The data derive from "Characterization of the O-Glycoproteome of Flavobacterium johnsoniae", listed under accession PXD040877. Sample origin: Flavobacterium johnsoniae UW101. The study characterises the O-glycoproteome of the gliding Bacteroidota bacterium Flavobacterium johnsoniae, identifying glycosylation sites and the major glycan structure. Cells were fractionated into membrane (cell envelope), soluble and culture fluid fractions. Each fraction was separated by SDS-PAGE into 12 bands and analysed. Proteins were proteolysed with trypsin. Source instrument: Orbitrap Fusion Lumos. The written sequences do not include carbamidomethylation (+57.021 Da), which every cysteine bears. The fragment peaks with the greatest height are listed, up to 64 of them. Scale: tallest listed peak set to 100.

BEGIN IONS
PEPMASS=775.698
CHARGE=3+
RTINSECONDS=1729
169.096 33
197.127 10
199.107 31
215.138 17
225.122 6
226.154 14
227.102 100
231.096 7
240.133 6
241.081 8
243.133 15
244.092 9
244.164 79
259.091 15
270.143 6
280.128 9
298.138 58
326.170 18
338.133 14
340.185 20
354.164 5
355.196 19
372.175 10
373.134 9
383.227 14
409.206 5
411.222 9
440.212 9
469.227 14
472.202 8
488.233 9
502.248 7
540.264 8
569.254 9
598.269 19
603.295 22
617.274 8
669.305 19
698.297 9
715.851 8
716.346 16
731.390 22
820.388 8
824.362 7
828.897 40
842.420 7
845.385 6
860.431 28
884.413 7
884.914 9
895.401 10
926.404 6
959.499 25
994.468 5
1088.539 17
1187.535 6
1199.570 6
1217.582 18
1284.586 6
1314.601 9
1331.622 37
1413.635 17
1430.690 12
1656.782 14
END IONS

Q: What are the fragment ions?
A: 244.164 -> y2; 502.248 -> y4; 603.295 -> y5; 731.390 -> y6; 860.431 -> y7; 959.499 -> y8; 1088.539 -> y9; 1217.582 -> y10; 1331.622 -> y11; 1430.690 -> y12; 715.851 -> y12++; 1656.782 -> y14; 828.897 -> y14++; 169.096 -> b2; 298.138 -> b3; 411.222 -> b4; 540.264 -> b5; 669.305 -> b6; 895.401 -> b8; 994.468 -> b9; 226.154 -> y2-H2O; 355.196 -> y3-H2O; 842.420 -> y7-H2O; 1199.570 -> y10-H2O; 1314.601 -> y11-NH3; 820.388 -> y14-NH3++; 884.413 -> y15-H2O++; 280.128 -> b3-H2O; 270.143 -> a3; 383.227 -> a4; 199.107 -> PE-CO internal; 215.138 -> EI-CO internal; 225.122 -> EI-H2O internal; 227.102 -> PE internal; 231.096 -> TE internal; 241.081 -> EE-H2O internal; 243.133 -> EI internal; 244.092 -> NE internal; 259.091 -> EE internal; 326.170 -> PEV internal; 340.185 -> PEI internal; 354.164 -> EIE-H2O internal; 372.175 -> EIE internal; 373.134 -> NEE internal; 440.212 -> PEVN internal; 469.227 -> PEIE internal; 472.202 -> EVNE internal; 488.233 -> EKTE internal; 569.254 -> PEVNE internal; 598.269 -> PEIEE internal; 698.297 -> PEVNEE internal; 884.914 -> y15-H2O++ isotope

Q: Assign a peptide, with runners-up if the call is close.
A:
- APEIEEPEVNEEVEKTEEPK: confident, 99%

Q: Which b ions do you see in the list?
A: b2, b3, b4, b5, b6, b8 and b9.

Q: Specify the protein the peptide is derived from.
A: Uncharacterized protein (Fjoh_0587, A5FMF0), residues 141 to 160.

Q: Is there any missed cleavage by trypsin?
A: 1 skipped, after K15.